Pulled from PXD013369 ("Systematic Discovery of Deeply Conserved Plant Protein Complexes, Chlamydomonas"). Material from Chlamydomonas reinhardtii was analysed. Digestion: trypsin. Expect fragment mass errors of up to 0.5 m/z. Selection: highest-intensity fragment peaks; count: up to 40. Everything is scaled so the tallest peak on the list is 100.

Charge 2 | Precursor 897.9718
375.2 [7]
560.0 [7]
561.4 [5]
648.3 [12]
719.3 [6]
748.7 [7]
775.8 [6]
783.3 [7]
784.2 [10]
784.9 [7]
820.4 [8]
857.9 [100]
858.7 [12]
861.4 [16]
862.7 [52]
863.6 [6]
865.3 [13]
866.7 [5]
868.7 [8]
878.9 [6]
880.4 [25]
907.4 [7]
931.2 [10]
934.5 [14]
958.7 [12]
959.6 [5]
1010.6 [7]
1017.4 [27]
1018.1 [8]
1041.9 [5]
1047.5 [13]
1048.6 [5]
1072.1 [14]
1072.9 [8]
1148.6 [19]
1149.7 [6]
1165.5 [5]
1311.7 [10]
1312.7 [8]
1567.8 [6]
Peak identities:
375.2  y3
561.4  y5
648.3  y6
719.3  y7
820.4  y8
934.5  y9
1047.5  y10
1148.6  y11
1311.7  y12
1567.8  y16
784.2  y16^2+
861.4  b9
1048.6  y10 isotope
1149.7  y11 isotope
1312.7  y12 isotope
Sequence: VQAGGAYTLNTASSVTVR
Confidence in the match: very high, 99%
Modifications: none; Matched intensity: 28%; Bonds covered: 10 of 17; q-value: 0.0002; Source protein: Uncharacterized protein (CHLRE_06g257150v5, A8HY08); Protein's organism: Chlamydomonas reinhardtii